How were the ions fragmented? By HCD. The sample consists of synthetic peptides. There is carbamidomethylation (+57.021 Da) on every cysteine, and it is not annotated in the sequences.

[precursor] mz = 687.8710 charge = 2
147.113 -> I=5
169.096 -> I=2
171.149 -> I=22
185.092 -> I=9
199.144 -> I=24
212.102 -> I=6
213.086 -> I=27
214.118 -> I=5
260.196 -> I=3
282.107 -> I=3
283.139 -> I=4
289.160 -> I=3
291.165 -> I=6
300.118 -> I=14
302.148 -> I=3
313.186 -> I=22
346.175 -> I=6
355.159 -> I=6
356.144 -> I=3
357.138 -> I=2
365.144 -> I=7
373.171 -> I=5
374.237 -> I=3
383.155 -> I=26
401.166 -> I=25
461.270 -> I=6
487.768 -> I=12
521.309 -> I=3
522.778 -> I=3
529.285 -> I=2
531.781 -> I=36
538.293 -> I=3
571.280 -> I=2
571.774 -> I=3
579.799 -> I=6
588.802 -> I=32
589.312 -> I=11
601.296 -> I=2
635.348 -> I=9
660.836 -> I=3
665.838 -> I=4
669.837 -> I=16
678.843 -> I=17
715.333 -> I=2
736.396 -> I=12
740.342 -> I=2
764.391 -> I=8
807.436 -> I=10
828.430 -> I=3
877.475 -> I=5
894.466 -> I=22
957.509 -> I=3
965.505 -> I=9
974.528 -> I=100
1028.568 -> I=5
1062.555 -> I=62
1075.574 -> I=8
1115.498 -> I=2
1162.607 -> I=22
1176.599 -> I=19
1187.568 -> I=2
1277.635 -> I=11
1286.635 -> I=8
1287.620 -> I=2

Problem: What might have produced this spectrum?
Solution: VVNPASAFQGLGSK (confidence 99%)

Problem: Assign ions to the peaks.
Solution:
mz,ion
147.113,y1
169.096,internal PA
171.149,a2
199.144,b2
212.102,internal NP
214.118,internal VN
283.139,internal NPA
291.165,y3
313.186,b3
461.270,y5
522.778,y11-H2O²⁺
531.781,y11²⁺
579.799,y12-H2O²⁺
588.802,y12²⁺
736.396,y7
807.436,y8
894.466,y9
965.505,y10
1062.555,y11
1176.599,y12